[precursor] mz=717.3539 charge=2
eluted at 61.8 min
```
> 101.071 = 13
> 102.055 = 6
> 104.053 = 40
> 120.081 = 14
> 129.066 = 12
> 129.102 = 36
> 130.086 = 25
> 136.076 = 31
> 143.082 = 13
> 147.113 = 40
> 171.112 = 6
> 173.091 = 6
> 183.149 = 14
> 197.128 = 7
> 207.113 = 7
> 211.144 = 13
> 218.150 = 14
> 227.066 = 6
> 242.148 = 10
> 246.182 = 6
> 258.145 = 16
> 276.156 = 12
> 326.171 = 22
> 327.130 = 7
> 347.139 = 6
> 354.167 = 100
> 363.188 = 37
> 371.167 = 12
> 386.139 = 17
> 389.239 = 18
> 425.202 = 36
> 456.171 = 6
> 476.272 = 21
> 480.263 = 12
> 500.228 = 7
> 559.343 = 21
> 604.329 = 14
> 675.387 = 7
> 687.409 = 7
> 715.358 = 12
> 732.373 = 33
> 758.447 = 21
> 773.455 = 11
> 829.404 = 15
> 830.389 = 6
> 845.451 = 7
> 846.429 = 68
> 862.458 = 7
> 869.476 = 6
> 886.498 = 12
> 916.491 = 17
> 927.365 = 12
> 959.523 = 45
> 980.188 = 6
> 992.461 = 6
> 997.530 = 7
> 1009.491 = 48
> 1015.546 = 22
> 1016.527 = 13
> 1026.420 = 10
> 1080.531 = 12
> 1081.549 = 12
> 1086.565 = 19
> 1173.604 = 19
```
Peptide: (-17.03)-QELAYNQQLSEK
Probability correct: 90%
Modified residues: cyclisation to pyroglutamate on the N-terminus | Source protein: Fucose-1-phosphate guanylyltransferase (FPGT, O14772) | Position in protein: 62-73 | Neutral mass: 1432.693 Da | Stretches of unproven order: Q1-L3, N6-Q7
Assignments: 147.113 y1+ | 276.156 y2+ | 363.188 y3+ | 476.272 y4+ | 604.329 y5+ | 846.429 y7+ | 1009.491 y8+ | 1080.531 y9+ | 354.167 b3+ | 425.202 b4+ | 129.102 y1-H2O+ | 130.086 y1-NH3+ | 258.145 y2-H2O+ | 715.358 y6-NH3+ | 829.404 y7-NH3+ | 992.461 y8-NH3+ | 326.171 a3+ | 242.148 int QL | 371.167 int NQQ | 101.071 immonium Q | 102.055 immonium E | 136.076 immonium Y

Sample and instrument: The sample was obtained from Homo sapiens. Sample conditions: method: Q Exactive, LC-MS/MS. Protein digestion was performed with trypsin. Fragmentation used: HCD.